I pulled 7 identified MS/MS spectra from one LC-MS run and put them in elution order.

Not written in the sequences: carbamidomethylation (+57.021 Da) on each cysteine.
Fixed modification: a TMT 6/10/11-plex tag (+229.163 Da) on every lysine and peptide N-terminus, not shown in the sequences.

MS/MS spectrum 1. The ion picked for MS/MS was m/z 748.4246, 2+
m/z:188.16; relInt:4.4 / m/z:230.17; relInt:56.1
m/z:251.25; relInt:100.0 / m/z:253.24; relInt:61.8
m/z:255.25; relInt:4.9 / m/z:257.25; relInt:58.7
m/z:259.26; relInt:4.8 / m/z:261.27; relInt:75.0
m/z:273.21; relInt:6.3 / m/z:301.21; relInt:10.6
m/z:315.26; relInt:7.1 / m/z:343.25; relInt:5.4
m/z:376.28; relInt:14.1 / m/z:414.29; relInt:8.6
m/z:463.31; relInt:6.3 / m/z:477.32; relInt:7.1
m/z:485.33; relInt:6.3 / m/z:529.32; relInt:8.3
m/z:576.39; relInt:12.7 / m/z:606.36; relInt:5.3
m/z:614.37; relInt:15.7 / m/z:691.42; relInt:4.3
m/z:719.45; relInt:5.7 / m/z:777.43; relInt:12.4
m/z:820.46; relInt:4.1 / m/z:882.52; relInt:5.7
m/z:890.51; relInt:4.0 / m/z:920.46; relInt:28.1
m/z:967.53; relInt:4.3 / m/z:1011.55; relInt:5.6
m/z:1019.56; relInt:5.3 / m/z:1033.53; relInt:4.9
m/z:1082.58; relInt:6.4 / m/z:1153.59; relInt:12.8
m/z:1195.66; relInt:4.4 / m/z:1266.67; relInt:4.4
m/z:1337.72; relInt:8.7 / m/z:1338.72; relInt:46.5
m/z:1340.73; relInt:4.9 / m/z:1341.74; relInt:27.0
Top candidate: LGEFEDLSK
Confidence: near certain, 99%
Chemical formula: C62[13C]8H112N12[15N]2O21; Calculated monoisotopic mass: 1494.8336 Da; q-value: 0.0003; Observed mass: 1494.835 Da
Ions assigned:
m/z:188.16; relInt:4.4; id:? / m/z:230.17; relInt:56.1; id:tag ion
m/z:251.25; relInt:100.0; id:? / m/z:253.24; relInt:61.8; id:?
m/z:255.25; relInt:4.9; id:? / m/z:257.25; relInt:58.7; id:?
m/z:259.26; relInt:4.8; id:? / m/z:261.27; relInt:75.0; id:?
m/z:273.21; relInt:6.3; id:? / m/z:301.21; relInt:10.6; id:?
m/z:315.26; relInt:7.1; id:a1 / m/z:343.25; relInt:5.4; id:b1
m/z:376.28; relInt:14.1; id:y1 / m/z:414.29; relInt:8.6; id:?
m/z:463.31; relInt:6.3; id:y2 / m/z:477.32; relInt:7.1; id:?
m/z:485.33; relInt:6.3; id:? / m/z:529.32; relInt:8.3; id:b3
m/z:576.39; relInt:12.7; id:y3 / m/z:606.36; relInt:5.3; id:?
m/z:614.37; relInt:15.7; id:? / m/z:691.42; relInt:4.3; id:y4
m/z:719.45; relInt:5.7; id:? / m/z:777.43; relInt:12.4; id:?
m/z:820.46; relInt:4.1; id:y5 / m/z:882.52; relInt:5.7; id:?
m/z:890.51; relInt:4.0; id:? / m/z:920.46; relInt:28.1; id:b6
m/z:967.53; relInt:4.3; id:y6 / m/z:1011.55; relInt:5.6; id:?
m/z:1019.56; relInt:5.3; id:? / m/z:1033.53; relInt:4.9; id:b7
m/z:1082.58; relInt:6.4; id:? / m/z:1153.59; relInt:12.8; id:y8
m/z:1195.66; relInt:4.4; id:? / m/z:1266.67; relInt:4.4; id:?
m/z:1337.72; relInt:8.7; id:? / m/z:1338.72; relInt:46.5; id:?
m/z:1340.73; relInt:4.9; id:? / m/z:1341.74; relInt:27.0; id:?

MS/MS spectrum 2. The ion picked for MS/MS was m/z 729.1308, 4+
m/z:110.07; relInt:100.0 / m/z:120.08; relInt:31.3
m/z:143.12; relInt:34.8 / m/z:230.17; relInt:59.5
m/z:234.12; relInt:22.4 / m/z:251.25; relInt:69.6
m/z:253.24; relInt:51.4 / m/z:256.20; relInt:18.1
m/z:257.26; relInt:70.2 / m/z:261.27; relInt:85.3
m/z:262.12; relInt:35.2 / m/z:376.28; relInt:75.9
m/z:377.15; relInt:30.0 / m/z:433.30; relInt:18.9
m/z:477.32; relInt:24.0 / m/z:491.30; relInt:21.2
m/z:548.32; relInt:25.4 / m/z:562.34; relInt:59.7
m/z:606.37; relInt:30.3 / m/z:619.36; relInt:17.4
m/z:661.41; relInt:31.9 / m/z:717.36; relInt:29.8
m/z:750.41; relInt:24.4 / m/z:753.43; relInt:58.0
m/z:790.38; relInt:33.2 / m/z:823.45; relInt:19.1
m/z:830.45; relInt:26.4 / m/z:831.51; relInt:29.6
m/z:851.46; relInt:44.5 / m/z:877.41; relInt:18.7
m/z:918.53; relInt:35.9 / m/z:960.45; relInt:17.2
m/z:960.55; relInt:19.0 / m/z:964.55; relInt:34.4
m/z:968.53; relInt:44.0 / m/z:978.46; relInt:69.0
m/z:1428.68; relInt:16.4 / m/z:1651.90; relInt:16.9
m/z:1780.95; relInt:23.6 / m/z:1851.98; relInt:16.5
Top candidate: NETTDSTHLAEFHQIEGLVADK
Confidence: very likely, 90%
Chemical formula: C121[13C]8H203N31[15N]2O43; Calculated monoisotopic mass: 2912.4922 Da; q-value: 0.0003; Observed mass: 2912.494 Da
Ions assigned:
m/z:110.07; relInt:100.0; id:immonium H / m/z:120.08; relInt:31.3; id:immonium F
m/z:143.12; relInt:34.8; id:? / m/z:230.17; relInt:59.5; id:tag ion
m/z:234.12; relInt:22.4; id:? / m/z:251.25; relInt:69.6; id:?
m/z:253.24; relInt:51.4; id:? / m/z:256.20; relInt:18.1; id:?
m/z:257.26; relInt:70.2; id:? / m/z:261.27; relInt:85.3; id:?
m/z:262.12; relInt:35.2; id:? / m/z:376.28; relInt:75.9; id:y1
m/z:377.15; relInt:30.0; id:? / m/z:433.30; relInt:18.9; id:?
m/z:477.32; relInt:24.0; id:? / m/z:491.30; relInt:21.2; id:y2
m/z:548.32; relInt:25.4; id:? / m/z:562.34; relInt:59.7; id:y3
m/z:606.37; relInt:30.3; id:? / m/z:619.36; relInt:17.4; id:?
m/z:661.41; relInt:31.9; id:y4 / m/z:717.36; relInt:29.8; id:?
m/z:750.41; relInt:24.4; id:? / m/z:753.43; relInt:58.0; id:?
m/z:790.38; relInt:33.2; id:b5 / m/z:823.45; relInt:19.1; id:?
m/z:830.45; relInt:26.4; id:? / m/z:831.51; relInt:29.6; id:y6
m/z:851.46; relInt:44.5; id:? / m/z:877.41; relInt:18.7; id:b6
m/z:918.53; relInt:35.9; id:? / m/z:960.45; relInt:17.2; id:b7-H2O
m/z:960.55; relInt:19.0; id:y7 / m/z:964.55; relInt:34.4; id:?
m/z:968.53; relInt:44.0; id:y15 2+ / m/z:978.46; relInt:69.0; id:b7
m/z:1428.68; relInt:16.4; id:b11 / m/z:1651.90; relInt:16.9; id:?
m/z:1780.95; relInt:23.6; id:? / m/z:1851.98; relInt:16.5; id:?

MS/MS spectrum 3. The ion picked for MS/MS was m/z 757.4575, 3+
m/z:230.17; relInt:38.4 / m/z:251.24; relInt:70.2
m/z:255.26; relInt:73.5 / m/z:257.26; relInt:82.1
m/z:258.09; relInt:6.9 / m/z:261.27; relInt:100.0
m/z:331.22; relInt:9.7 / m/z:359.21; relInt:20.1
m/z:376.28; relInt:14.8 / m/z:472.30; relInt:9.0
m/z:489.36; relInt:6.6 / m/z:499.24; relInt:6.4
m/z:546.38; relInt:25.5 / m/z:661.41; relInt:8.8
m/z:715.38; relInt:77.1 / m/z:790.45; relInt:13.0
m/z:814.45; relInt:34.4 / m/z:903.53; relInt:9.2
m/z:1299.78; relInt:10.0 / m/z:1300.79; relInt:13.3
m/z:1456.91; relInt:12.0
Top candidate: ELQDVPVKIEDAVK
Confidence: near certain, 99%
Chemical formula: C94[13C]12H179N20[15N]3O30; Calculated monoisotopic mass: 2269.3502 Da; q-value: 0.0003; Observed mass: 2269.351 Da
Ions assigned:
m/z:230.17; relInt:38.4; id:tag ion / m/z:251.24; relInt:70.2; id:?
m/z:255.26; relInt:73.5; id:? / m/z:257.26; relInt:82.1; id:?
m/z:258.09; relInt:6.9; id:? / m/z:261.27; relInt:100.0; id:?
m/z:331.22; relInt:9.7; id:a1 / m/z:359.21; relInt:20.1; id:b1
m/z:376.28; relInt:14.8; id:y1 / m/z:472.30; relInt:9.0; id:b2
m/z:489.36; relInt:6.6; id:? / m/z:499.24; relInt:6.4; id:?
m/z:546.38; relInt:25.5; id:y3 / m/z:661.41; relInt:8.8; id:y4
m/z:715.38; relInt:77.1; id:b4 / m/z:790.45; relInt:13.0; id:y5
m/z:814.45; relInt:34.4; id:b5 / m/z:903.53; relInt:9.2; id:y6
m/z:1299.78; relInt:10.0; id:? / m/z:1300.79; relInt:13.3; id:?
m/z:1456.91; relInt:12.0; id:y9

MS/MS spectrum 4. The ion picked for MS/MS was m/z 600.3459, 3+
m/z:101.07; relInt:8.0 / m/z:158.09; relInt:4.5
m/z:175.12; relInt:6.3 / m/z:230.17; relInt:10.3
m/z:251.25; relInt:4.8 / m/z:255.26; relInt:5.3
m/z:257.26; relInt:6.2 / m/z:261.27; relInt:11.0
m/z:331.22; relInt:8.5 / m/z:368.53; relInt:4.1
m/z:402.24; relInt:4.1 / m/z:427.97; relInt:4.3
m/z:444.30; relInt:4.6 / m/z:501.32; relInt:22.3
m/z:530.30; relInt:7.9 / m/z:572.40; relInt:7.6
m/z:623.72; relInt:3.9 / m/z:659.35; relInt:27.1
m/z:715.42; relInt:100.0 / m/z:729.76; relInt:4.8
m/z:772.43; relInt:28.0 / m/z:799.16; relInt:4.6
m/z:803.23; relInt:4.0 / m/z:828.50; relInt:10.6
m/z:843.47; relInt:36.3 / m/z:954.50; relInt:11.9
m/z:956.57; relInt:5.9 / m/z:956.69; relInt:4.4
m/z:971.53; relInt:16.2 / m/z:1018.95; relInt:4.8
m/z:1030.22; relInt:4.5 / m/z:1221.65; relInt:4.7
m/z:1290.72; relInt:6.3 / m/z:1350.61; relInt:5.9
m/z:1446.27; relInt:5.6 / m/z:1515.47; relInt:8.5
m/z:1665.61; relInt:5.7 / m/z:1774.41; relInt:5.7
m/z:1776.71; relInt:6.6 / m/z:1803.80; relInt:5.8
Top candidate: TIGVDLQAIEQQVR
Confidence: near certain, 99%
Chemical formula: C75[13C]4H136N21[15N]O25; Calculated monoisotopic mass: 1798.0152 Da; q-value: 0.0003; Observed mass: 1798.016 Da
Ions assigned:
m/z:101.07; relInt:8.0; id:immonium Q / m/z:158.09; relInt:4.5; id:y1-NH3
m/z:175.12; relInt:6.3; id:y1 / m/z:230.17; relInt:10.3; id:tag ion
m/z:251.25; relInt:4.8; id:? / m/z:255.26; relInt:5.3; id:?
m/z:257.26; relInt:6.2; id:? / m/z:261.27; relInt:11.0; id:?
m/z:331.22; relInt:8.5; id:b1 / m/z:368.53; relInt:4.1; id:?
m/z:402.24; relInt:4.1; id:y3 / m/z:427.97; relInt:4.3; id:?
m/z:444.30; relInt:4.6; id:b2 / m/z:501.32; relInt:22.3; id:b3
m/z:530.30; relInt:7.9; id:y4 / m/z:572.40; relInt:7.6; id:?
m/z:623.72; relInt:3.9; id:? / m/z:659.35; relInt:27.1; id:y5
m/z:715.42; relInt:100.0; id:b5 / m/z:729.76; relInt:4.8; id:?
m/z:772.43; relInt:28.0; id:y6 / m/z:799.16; relInt:4.6; id:?
m/z:803.23; relInt:4.0; id:? / m/z:828.50; relInt:10.6; id:b6
m/z:843.47; relInt:36.3; id:y7 / m/z:954.50; relInt:11.9; id:y8-NH3
m/z:956.57; relInt:5.9; id:b7 / m/z:956.69; relInt:4.4; id:?
m/z:971.53; relInt:16.2; id:y8 / m/z:1018.95; relInt:4.8; id:?
m/z:1030.22; relInt:4.5; id:? / m/z:1221.65; relInt:4.7; id:?
m/z:1290.72; relInt:6.3; id:? / m/z:1350.61; relInt:5.9; id:?
m/z:1446.27; relInt:5.6; id:? / m/z:1515.47; relInt:8.5; id:?
m/z:1665.61; relInt:5.7; id:? / m/z:1774.41; relInt:5.7; id:?
m/z:1776.71; relInt:6.6; id:? / m/z:1803.80; relInt:5.8; id:?

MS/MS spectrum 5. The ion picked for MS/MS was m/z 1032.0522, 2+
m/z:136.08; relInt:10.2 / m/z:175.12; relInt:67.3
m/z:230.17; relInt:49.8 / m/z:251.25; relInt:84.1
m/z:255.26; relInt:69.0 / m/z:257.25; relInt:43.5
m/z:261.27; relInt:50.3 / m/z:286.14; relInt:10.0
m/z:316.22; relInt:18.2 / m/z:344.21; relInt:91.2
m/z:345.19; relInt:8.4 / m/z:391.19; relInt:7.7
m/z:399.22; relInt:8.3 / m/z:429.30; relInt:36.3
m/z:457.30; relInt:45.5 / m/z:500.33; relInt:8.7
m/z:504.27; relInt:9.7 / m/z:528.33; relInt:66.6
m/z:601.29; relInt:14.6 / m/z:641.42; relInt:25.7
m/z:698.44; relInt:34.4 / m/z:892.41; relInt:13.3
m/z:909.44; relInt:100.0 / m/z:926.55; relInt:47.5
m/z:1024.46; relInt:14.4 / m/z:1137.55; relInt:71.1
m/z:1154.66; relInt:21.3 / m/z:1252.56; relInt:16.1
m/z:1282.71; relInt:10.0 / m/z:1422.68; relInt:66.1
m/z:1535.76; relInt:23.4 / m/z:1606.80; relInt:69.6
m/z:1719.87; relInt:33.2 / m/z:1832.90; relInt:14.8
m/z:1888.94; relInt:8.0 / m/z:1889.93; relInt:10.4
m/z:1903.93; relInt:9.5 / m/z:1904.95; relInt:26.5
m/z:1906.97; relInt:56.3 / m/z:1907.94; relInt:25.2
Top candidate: NIALGIDIDQYNLTDR
Confidence: near certain, 99%
Chemical formula: C87[13C]4H148N23[15N]O30; Calculated monoisotopic mass: 2062.0898 Da; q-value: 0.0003; Observed mass: 2062.090 Da
Ions assigned:
m/z:136.08; relInt:10.2; id:immonium Y / m/z:175.12; relInt:67.3; id:y1
m/z:230.17; relInt:49.8; id:tag ion / m/z:251.25; relInt:84.1; id:?
m/z:255.26; relInt:69.0; id:? / m/z:257.25; relInt:43.5; id:?
m/z:261.27; relInt:50.3; id:? / m/z:286.14; relInt:10.0; id:int GID
m/z:316.22; relInt:18.2; id:a1 / m/z:344.21; relInt:91.2; id:b1
m/z:345.19; relInt:8.4; id:? / m/z:391.19; relInt:7.7; id:y3
m/z:399.22; relInt:8.3; id:int LGID / m/z:429.30; relInt:36.3; id:a2
m/z:457.30; relInt:45.5; id:b2 / m/z:500.33; relInt:8.7; id:a3
m/z:504.27; relInt:9.7; id:y4 / m/z:528.33; relInt:66.6; id:b3
m/z:601.29; relInt:14.6; id:y5-NH3 / m/z:641.42; relInt:25.7; id:b4
m/z:698.44; relInt:34.4; id:b5 / m/z:892.41; relInt:13.3; id:y7-NH3
m/z:909.44; relInt:100.0; id:y7 / m/z:926.55; relInt:47.5; id:b7
m/z:1024.46; relInt:14.4; id:y8 / m/z:1137.55; relInt:71.1; id:y9
m/z:1154.66; relInt:21.3; id:b9 / m/z:1252.56; relInt:16.1; id:y10
m/z:1282.71; relInt:10.0; id:b10 / m/z:1422.68; relInt:66.1; id:y12
m/z:1535.76; relInt:23.4; id:y13 / m/z:1606.80; relInt:69.6; id:y14
m/z:1719.87; relInt:33.2; id:y15 / m/z:1832.90; relInt:14.8; id:?
m/z:1888.94; relInt:8.0; id:? / m/z:1889.93; relInt:10.4; id:?
m/z:1903.93; relInt:9.5; id:? / m/z:1904.95; relInt:26.5; id:?
m/z:1906.97; relInt:56.3; id:? / m/z:1907.94; relInt:25.2; id:?

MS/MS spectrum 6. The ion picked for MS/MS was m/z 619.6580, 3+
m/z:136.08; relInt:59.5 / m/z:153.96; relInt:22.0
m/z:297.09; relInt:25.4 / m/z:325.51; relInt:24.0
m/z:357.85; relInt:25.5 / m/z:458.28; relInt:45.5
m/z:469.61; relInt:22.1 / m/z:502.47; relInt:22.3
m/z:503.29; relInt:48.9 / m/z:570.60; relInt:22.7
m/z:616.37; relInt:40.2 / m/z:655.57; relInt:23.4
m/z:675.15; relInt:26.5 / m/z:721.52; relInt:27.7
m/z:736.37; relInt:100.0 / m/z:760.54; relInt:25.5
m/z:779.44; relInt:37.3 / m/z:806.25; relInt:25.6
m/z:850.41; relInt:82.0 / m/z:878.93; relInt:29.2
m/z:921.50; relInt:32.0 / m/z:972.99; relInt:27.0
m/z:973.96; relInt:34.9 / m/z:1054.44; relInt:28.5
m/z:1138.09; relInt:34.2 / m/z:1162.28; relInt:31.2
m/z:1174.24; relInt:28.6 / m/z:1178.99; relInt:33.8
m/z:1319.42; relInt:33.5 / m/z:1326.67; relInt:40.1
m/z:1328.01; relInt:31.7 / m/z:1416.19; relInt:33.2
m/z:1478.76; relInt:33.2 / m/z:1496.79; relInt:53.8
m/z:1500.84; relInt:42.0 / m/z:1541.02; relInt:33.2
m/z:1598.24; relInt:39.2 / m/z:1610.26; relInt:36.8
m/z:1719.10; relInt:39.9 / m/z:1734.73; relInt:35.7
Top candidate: DIYDNVEYLASLGR
Confidence: very likely, 90%
Chemical formula: C80[13C]4H130N19[15N]O27; Calculated monoisotopic mass: 1855.9519 Da; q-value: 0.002; Observed mass: 1855.952 Da
Ions assigned:
m/z:136.08; relInt:59.5; id:immonium Y / m/z:153.96; relInt:22.0; id:?
m/z:297.09; relInt:25.4; id:? / m/z:325.51; relInt:24.0; id:?
m/z:357.85; relInt:25.5; id:? / m/z:458.28; relInt:45.5; id:b2
m/z:469.61; relInt:22.1; id:? / m/z:502.47; relInt:22.3; id:?
m/z:503.29; relInt:48.9; id:y5 / m/z:570.60; relInt:22.7; id:?
m/z:616.37; relInt:40.2; id:y6 / m/z:655.57; relInt:23.4; id:?
m/z:675.15; relInt:26.5; id:? / m/z:721.52; relInt:27.7; id:?
m/z:736.37; relInt:100.0; id:b4 / m/z:760.54; relInt:25.5; id:?
m/z:779.44; relInt:37.3; id:y7 / m/z:806.25; relInt:25.6; id:?
m/z:850.41; relInt:82.0; id:b5 / m/z:878.93; relInt:29.2; id:?
m/z:921.50; relInt:32.0; id:? / m/z:972.99; relInt:27.0; id:?
m/z:973.96; relInt:34.9; id:? / m/z:1054.44; relInt:28.5; id:?
m/z:1138.09; relInt:34.2; id:? / m/z:1162.28; relInt:31.2; id:?
m/z:1174.24; relInt:28.6; id:? / m/z:1178.99; relInt:33.8; id:?
m/z:1319.42; relInt:33.5; id:? / m/z:1326.67; relInt:40.1; id:?
m/z:1328.01; relInt:31.7; id:? / m/z:1416.19; relInt:33.2; id:?
m/z:1478.76; relInt:33.2; id:? / m/z:1496.79; relInt:53.8; id:?
m/z:1500.84; relInt:42.0; id:? / m/z:1541.02; relInt:33.2; id:?
m/z:1598.24; relInt:39.2; id:? / m/z:1610.26; relInt:36.8; id:?
m/z:1719.10; relInt:39.9; id:? / m/z:1734.73; relInt:35.7; id:?

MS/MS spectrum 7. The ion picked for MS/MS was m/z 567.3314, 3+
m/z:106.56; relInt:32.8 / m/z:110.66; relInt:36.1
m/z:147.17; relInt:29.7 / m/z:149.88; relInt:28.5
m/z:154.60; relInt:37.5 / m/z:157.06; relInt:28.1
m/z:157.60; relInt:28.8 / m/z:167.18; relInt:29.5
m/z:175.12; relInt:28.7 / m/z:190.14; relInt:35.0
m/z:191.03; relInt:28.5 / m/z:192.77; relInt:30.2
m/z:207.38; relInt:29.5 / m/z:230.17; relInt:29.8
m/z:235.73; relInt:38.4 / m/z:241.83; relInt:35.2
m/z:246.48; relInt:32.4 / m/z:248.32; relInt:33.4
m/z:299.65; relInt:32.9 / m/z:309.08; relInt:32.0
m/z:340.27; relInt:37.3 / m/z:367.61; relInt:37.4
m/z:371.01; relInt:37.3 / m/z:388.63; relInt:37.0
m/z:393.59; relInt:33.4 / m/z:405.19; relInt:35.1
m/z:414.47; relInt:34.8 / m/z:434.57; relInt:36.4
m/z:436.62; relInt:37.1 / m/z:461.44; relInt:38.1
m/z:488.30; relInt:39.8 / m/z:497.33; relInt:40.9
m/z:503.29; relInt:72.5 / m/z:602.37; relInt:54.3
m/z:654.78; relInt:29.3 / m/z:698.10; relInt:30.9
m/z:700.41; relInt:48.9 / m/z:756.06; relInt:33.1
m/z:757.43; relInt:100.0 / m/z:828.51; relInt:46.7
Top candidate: LIEDGVELVTNIR
Confidence: very likely, 90%
Chemical formula: C72[13C]4H131N18[15N]O24; Calculated monoisotopic mass: 1698.9719 Da; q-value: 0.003; Observed mass: 1698.972 Da
Ions assigned:
m/z:106.56; relInt:32.8; id:? / m/z:110.66; relInt:36.1; id:?
m/z:147.17; relInt:29.7; id:? / m/z:149.88; relInt:28.5; id:?
m/z:154.60; relInt:37.5; id:? / m/z:157.06; relInt:28.1; id:?
m/z:157.60; relInt:28.8; id:? / m/z:167.18; relInt:29.5; id:?
m/z:175.12; relInt:28.7; id:y1 / m/z:190.14; relInt:35.0; id:?
m/z:191.03; relInt:28.5; id:? / m/z:192.77; relInt:30.2; id:?
m/z:207.38; relInt:29.5; id:? / m/z:230.17; relInt:29.8; id:tag ion
m/z:235.73; relInt:38.4; id:? / m/z:241.83; relInt:35.2; id:?
m/z:246.48; relInt:32.4; id:? / m/z:248.32; relInt:33.4; id:?
m/z:299.65; relInt:32.9; id:? / m/z:309.08; relInt:32.0; id:?
m/z:340.27; relInt:37.3; id:? / m/z:367.61; relInt:37.4; id:?
m/z:371.01; relInt:37.3; id:? / m/z:388.63; relInt:37.0; id:?
m/z:393.59; relInt:33.4; id:? / m/z:405.19; relInt:35.1; id:?
m/z:414.47; relInt:34.8; id:? / m/z:434.57; relInt:36.4; id:?
m/z:436.62; relInt:37.1; id:? / m/z:461.44; relInt:38.1; id:?
m/z:488.30; relInt:39.8; id:? / m/z:497.33; relInt:40.9; id:?
m/z:503.29; relInt:72.5; id:y4 / m/z:602.37; relInt:54.3; id:y5
m/z:654.78; relInt:29.3; id:? / m/z:698.10; relInt:30.9; id:?
m/z:700.41; relInt:48.9; id:b4 / m/z:756.06; relInt:33.1; id:?
m/z:757.43; relInt:100.0; id:b5 / m/z:828.51; relInt:46.7; id:?

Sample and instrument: Sample from Mytilus galloprovincialis. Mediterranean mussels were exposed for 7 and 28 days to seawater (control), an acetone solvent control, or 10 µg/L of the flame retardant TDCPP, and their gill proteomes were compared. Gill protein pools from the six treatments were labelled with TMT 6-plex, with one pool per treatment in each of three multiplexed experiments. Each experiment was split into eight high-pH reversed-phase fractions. Digestion of the proteins employed trypsin. Spectra from LTQ Orbitrap Elite.